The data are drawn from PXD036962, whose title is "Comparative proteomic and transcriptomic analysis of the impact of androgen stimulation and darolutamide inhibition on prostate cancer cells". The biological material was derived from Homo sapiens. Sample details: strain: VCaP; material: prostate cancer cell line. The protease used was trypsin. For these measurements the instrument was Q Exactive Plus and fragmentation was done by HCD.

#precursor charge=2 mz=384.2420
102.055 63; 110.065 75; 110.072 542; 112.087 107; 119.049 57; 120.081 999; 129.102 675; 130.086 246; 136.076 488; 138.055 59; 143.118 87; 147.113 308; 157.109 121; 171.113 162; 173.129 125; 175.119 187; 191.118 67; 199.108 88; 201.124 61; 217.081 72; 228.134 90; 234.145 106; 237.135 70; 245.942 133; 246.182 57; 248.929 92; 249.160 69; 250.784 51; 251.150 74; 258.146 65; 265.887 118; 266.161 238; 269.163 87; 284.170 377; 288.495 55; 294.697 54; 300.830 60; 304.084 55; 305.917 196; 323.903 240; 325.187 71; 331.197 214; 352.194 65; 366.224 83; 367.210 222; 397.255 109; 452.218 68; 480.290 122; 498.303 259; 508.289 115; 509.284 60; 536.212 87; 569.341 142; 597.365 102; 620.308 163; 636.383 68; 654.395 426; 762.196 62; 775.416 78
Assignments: 147.113 = y1 +K, 284.170 = y2 +H, 397.255 = y3 +L, 498.303 = y4 +T, 597.365 = y5 +V, 654.395 = y6 +G, 171.113 = b2 +LG, 129.102 = y1-H2O, 130.086 = y1-NH3, 266.161 = y2-H2O, 480.290 = y4-H2O, 636.383 = y6-H2O, 143.118 = a2, 258.146 = int(GVT), 110.072 = immonium H
Interpretation: LGVTLHK
Reliability: firm
PTMs: none
Bonds covered: 6 of 6
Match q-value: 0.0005